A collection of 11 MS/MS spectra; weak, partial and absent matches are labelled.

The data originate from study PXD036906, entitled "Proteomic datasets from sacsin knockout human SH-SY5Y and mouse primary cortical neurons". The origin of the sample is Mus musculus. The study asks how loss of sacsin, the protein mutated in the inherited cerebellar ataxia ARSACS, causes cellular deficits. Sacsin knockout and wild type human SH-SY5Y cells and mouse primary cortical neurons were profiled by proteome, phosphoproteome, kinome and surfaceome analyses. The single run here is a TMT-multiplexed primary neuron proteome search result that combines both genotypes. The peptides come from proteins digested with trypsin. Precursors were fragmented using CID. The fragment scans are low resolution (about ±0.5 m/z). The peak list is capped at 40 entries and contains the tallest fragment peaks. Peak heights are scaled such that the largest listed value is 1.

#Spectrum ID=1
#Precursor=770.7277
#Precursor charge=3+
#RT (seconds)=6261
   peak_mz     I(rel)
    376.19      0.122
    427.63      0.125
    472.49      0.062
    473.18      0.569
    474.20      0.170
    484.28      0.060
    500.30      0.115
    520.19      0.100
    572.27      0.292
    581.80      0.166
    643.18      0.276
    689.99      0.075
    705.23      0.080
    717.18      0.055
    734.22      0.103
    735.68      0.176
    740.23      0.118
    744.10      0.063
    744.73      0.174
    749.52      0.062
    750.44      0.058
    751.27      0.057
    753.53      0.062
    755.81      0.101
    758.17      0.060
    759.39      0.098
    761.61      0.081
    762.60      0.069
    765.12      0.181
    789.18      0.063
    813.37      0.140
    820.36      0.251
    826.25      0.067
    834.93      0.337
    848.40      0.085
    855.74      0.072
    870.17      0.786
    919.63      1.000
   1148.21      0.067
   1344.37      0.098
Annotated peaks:
376.19 y1
473.18 y2
572.27 y3
500.30 y7^2
581.80 y8^2
1148.21 b7
820.36 b11^2
870.17 b12^2
919.63 b13^2
826.25 y6-17
744.10 b4-18
734.22 b9^2 or a4
474.20 y2 M+1
Peptide call: [TMT6plex]-YM[Oxidation]AC[Trioxidation]C[Carbamidomethyl]LLYRGDVVPK[TMT6plex]
Confidence: probable
PTMs: a TMT 6/10/11-plex tag on the N-terminus, oxidation on M2, trioxidation on C4, carbamidomethylation on C5 and a TMT 6/10/11-plex tag on K15; Bonds covered: 6 of 14

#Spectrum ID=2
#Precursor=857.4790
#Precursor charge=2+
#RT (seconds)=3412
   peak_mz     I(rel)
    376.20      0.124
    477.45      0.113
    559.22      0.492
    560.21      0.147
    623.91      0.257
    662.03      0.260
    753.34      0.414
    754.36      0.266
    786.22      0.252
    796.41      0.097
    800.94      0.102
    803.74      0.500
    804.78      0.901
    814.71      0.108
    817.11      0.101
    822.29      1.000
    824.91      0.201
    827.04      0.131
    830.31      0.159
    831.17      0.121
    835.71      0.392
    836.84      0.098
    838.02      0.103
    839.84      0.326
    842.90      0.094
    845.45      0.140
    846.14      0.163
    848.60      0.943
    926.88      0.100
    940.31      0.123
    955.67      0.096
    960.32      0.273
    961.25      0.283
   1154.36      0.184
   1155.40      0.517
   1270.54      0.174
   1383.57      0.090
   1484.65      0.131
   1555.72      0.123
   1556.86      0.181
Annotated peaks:
376.20 y1
477.45 y2
753.34 y4
1154.36 y8
559.22 b3
845.45 b6
960.32 b7
560.21 b3 M+1
Peptide call: [TMT6plex]-TIDTNADYLTK[TMT6plex] at M+1
Confidence: secure
PTMs: a TMT 6/10/11-plex tag on the N-terminus and a TMT 6/10/11-plex tag on K11; Bonds covered: 5 of 10

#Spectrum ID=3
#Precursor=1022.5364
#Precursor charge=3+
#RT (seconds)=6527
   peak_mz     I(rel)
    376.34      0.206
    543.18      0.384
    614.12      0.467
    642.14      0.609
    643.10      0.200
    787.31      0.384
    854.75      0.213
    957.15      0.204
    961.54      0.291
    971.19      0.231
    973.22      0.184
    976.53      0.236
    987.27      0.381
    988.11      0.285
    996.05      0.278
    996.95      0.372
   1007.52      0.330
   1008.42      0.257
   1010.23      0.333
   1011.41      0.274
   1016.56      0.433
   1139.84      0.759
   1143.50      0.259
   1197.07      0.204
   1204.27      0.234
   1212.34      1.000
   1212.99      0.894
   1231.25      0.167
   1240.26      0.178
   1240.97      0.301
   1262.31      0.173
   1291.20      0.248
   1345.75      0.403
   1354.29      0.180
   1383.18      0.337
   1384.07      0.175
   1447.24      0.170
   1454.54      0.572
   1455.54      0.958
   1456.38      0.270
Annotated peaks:
376.34 y1
787.31 y6
973.22 y17^2
1212.34 y21^2
1262.31 y22^2
1383.18 y26^2
543.18 b5
642.14 b6
957.15 b9
1139.84 b21^2
1197.07 b23^2
1240.97 b24^2
1345.75 b26^2
1016.56 precursor-18^3
643.10 b6 M+1
Peptide call: [TMT6plex]-AGGAGVPAFYTSTGYGTLVQEGGSPIK[TMT6plex] with a sodium ion in place of a proton (+21.982 Da); the site is not settled
Confidence: uncertain

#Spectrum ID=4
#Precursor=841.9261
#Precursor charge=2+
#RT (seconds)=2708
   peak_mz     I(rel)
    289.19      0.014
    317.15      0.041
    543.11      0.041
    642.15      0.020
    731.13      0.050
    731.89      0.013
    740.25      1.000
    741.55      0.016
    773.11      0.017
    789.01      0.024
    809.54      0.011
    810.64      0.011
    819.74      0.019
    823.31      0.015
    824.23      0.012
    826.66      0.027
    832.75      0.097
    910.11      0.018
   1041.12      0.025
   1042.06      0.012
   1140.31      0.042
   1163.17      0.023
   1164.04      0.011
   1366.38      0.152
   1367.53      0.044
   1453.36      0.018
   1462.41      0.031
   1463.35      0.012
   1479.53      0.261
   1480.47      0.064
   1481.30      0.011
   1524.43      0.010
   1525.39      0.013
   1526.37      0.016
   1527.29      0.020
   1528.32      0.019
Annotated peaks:
1041.12 y8
1140.31 y9
1366.38 y11
317.15 b1
543.11 b3
832.75 precursor-18^2
1042.06 y8 M+1
1367.53 y11 M+1
Peptide call: [TMT6plex]-SPEVMSTVSGT[HexNAc]R
Confidence: outside chance
Competing matches: [TMT6plex]-SPEVMST[HexNAc]VSGTR - outside chance

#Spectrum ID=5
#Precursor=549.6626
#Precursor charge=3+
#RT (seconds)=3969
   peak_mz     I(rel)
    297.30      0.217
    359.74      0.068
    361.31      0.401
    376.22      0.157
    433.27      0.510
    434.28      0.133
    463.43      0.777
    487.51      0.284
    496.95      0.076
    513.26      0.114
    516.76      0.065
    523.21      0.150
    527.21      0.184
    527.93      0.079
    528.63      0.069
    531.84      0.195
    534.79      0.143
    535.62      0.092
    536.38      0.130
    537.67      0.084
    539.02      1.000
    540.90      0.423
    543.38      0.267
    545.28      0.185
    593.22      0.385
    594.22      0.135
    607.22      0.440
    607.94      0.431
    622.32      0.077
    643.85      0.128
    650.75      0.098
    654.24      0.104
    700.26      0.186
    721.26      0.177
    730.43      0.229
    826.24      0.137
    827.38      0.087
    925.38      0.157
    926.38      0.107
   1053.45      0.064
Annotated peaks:
376.22 y1
433.27 y2
593.22 y3
297.30 y3^2
721.26 y4
361.31 y4^2
496.95 y7^2
654.24 b4
826.24 b6
925.38 b7
463.43 b7^2
1053.45 b8
607.22 b9^2
527.21 b8^2 or a3
543.38 precursor-18^3
434.28 y2 M+1
594.22 y3 M+1
827.38 b6 M+1
926.38 b7 M+1
Peptide call: [TMT6plex]-LVLVGDVQC[Carbamidomethyl]GK[TMT6plex] at M+1
Confidence: secure
PTMs: a TMT 6/10/11-plex tag on the N-terminus, carbamidomethylation on C9 and a TMT 6/10/11-plex tag on K11; Bonds covered: 6 of 10

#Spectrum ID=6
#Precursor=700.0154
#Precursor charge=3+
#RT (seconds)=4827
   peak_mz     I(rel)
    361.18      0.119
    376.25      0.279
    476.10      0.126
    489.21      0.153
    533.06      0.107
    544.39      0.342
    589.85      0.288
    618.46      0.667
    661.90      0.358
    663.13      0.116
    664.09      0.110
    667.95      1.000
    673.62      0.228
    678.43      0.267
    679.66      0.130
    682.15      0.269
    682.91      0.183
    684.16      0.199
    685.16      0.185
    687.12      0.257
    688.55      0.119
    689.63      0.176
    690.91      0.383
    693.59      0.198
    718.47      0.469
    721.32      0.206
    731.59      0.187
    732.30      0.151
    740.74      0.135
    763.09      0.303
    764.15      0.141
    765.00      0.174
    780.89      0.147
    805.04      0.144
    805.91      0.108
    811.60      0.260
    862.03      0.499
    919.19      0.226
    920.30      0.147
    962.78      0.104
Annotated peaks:
476.10 y3
661.90 y5
763.09 y6
862.03 y7
919.19 y8
688.55 y12^2
721.32 b4
589.85 b8^2
618.46 b9^2
667.95 b10^2
718.47 b11^2
811.60 b13^2
361.18 y2 or b4^2
693.59 precursor-18^3
764.15 y6 M+1
920.30 y8 M+1
Peptide call: [TMT6plex]-EAYQIAC[Carbamidomethyl]LGVTDADWR at M+1
Confidence: probable
PTMs: a TMT 6/10/11-plex tag on the N-terminus and carbamidomethylation on C7; Bonds covered: 6 of 15

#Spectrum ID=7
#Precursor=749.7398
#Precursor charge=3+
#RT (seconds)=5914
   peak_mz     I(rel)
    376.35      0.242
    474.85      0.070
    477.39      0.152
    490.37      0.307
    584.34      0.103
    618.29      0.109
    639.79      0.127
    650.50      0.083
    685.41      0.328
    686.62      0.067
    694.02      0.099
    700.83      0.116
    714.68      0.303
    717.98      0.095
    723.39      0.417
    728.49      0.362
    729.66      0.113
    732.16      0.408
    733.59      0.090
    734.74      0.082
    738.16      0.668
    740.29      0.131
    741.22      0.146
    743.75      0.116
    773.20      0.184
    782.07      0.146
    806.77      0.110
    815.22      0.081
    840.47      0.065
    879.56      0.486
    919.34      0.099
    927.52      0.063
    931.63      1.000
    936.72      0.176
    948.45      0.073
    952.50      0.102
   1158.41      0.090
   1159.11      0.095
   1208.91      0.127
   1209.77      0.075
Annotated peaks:
376.35 y1
490.37 y2
618.29 y3
732.16 y4
948.45 y6
474.85 y6^2
733.59 y10^2
782.07 y11^2
584.34 b3
685.41 b4
952.50 b7
650.50 b9^2
694.02 b10^2
815.22 b12^2
879.56 b13^2
936.72 b14^2
927.52 b14-18^2
743.75 precursor-18^3
Peptide call: [TMT6plex]-IIQTPGLW[Dioxidation]ESENQNK[TMT6plex]
Confidence: probable
PTMs: a TMT 6/10/11-plex tag on the N-terminus, dioxidation on W8 and a TMT 6/10/11-plex tag on K15; Bonds covered: 10 of 14

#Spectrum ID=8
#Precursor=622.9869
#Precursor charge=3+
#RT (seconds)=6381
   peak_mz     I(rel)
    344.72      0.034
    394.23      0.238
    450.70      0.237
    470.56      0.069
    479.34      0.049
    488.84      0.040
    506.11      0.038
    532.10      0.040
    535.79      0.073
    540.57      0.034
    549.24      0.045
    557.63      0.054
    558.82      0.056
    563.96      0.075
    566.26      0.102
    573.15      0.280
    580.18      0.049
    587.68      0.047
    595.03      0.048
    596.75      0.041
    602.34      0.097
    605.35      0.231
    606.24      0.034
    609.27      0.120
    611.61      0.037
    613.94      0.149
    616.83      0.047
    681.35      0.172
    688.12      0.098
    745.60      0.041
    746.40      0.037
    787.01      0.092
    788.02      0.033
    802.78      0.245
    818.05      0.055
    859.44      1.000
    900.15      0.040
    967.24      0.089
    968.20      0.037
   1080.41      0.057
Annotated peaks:
506.11 y4
967.24 y8
1080.41 y9
688.12 b4
787.01 b5
394.23 b5^2
900.15 b6
450.70 b6^2
479.34 b7^2
681.35 b10^2
802.78 b12^2
859.44 b13^2
532.10 a3
788.02 b5 M+1
968.20 y8 M+1
Peptide call: [TMT6plex]-SENQVLGQYIENLM
Confidence: probable
PTMs: a TMT 6/10/11-plex tag on the N-terminus; Bonds covered: 7 of 13

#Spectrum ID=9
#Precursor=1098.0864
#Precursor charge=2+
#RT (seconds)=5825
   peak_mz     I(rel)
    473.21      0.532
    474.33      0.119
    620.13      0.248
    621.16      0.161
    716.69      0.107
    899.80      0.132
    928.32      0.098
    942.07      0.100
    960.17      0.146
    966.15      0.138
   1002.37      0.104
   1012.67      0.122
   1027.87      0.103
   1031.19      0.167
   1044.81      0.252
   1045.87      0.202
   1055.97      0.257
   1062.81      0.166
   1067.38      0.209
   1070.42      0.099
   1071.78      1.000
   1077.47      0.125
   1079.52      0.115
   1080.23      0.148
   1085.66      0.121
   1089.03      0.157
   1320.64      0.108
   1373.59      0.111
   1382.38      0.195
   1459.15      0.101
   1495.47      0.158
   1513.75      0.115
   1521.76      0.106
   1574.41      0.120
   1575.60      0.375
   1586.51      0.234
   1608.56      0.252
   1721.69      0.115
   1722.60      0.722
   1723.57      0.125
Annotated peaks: no ion series assigned
Peptide call: no peptide assigned

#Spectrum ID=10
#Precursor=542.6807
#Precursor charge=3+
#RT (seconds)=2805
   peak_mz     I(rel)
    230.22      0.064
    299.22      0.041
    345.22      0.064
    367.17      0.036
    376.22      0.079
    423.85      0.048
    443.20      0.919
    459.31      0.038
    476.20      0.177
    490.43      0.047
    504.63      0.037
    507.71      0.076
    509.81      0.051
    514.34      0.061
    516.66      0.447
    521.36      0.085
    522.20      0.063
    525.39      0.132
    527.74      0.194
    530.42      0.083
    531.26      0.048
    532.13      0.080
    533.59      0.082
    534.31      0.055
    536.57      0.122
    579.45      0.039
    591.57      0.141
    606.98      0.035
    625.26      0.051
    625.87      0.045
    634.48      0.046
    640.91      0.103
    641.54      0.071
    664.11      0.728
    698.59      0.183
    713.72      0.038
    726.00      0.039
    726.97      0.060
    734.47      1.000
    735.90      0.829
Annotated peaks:
376.22 y1
459.31 y4^2
509.81 y5^2
591.57 y6^2
640.91 y7^2
345.22 b1
536.57 precursor-18^3
Peptide call: [TMT6plex]-DVYTALK[TMT6plex]K[TMT6plex] at M+1
Confidence: probable
PTMs: a TMT 6/10/11-plex tag on the N-terminus, a TMT 6/10/11-plex tag on K7 and a TMT 6/10/11-plex tag on K8; Bonds covered: 5 of 7

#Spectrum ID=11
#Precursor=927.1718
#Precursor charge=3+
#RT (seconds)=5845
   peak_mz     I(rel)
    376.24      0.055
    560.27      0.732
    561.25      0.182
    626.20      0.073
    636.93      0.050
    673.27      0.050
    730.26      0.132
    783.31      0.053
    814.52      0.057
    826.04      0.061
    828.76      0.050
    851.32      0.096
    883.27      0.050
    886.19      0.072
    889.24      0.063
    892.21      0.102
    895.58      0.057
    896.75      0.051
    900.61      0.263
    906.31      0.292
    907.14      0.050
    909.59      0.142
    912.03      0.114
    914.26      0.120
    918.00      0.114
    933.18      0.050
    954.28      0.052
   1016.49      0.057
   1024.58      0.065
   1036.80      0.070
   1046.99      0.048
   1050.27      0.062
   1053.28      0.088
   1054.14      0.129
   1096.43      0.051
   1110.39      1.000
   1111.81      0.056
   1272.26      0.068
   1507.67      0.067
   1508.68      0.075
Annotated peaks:
376.24 y1
560.27 y3
673.27 y4
730.26 y5
626.20 b4
851.32 b6
1507.67 b12
1053.28 b18^2
1110.39 b19^2
561.25 y3 M+1
1508.68 b12 M+1
Peptide call: [TMT6plex]-LLGLPQPVEMEAPDEAEGLPSK[TMT6plex] at M+1
Confidence: probable
PTMs: a TMT 6/10/11-plex tag on the N-terminus and a TMT 6/10/11-plex tag on K22; Bonds covered: 7 of 21